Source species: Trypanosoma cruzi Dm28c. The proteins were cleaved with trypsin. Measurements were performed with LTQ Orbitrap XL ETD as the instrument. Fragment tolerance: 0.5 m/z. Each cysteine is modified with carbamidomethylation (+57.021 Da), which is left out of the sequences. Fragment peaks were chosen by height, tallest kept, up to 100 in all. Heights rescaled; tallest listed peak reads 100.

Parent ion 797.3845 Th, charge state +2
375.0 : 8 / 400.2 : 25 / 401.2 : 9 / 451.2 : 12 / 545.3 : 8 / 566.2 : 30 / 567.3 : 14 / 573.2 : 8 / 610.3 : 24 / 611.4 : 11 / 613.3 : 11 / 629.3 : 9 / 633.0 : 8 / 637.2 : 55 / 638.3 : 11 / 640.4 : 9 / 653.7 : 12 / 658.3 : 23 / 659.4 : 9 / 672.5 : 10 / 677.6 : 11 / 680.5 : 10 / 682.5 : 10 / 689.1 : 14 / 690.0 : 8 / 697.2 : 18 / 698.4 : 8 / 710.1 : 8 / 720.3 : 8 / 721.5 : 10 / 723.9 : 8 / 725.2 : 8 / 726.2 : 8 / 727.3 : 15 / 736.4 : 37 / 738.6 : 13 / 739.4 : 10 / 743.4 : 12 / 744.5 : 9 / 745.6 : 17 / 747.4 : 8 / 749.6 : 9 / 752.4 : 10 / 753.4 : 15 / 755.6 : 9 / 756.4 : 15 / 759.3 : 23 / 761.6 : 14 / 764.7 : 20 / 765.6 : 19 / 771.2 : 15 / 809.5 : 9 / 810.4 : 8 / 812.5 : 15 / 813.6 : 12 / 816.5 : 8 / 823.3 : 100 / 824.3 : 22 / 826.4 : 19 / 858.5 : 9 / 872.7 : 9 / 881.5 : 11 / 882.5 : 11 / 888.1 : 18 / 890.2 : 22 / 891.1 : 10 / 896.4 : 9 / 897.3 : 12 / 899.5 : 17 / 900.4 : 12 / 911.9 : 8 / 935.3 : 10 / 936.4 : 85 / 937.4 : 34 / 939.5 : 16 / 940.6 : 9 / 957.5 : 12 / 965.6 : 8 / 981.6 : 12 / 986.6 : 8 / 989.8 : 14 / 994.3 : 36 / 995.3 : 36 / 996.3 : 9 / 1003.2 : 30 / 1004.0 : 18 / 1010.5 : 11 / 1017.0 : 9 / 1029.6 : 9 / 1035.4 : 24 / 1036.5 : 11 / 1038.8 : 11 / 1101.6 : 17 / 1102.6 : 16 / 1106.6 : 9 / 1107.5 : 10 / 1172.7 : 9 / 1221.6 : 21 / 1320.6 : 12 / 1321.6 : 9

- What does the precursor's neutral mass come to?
  In daltons, 1592.754, from (m/z − 1.00728) × 2.

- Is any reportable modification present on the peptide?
  Yes, oxidation on M12.

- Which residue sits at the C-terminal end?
  R, arginine.

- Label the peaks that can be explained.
  451.2 y3, 566.2 y4, 637.2 y5, 736.4 y6, 823.3 y7, 936.4 y8, 1035.4 y9, 1106.6 y10, 1221.6 y11, 1320.6 y12, 658.3 b6, 957.5 b9, 640.4 b6-H2O, 753.4 b7-H2O, 939.5 b9-H2O, 567.3 y4+i, 638.3 y5+i, 659.4 b6+i, 824.3 y7+i, 937.4 y8+i, 940.6 b9-H2O+i, 1036.5 y9+i, 1321.6 y12+i

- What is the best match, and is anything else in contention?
    ICVDAVLSVADM[+15.9949]ER 99%

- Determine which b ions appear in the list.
  b6 and b9.

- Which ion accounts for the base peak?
  What appears at m/z 823.3 is y7, namely the last 7 residues (SVADMER), charge 1+.

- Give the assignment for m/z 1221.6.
  The peak at m/z 1221.6 belongs to y11, i.e. the last 11 residues (DAVLSVADMER), charge 1+.

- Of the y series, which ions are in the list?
  y3, y4, y5, y6, y7, y8, y9, y10, y11 and y12.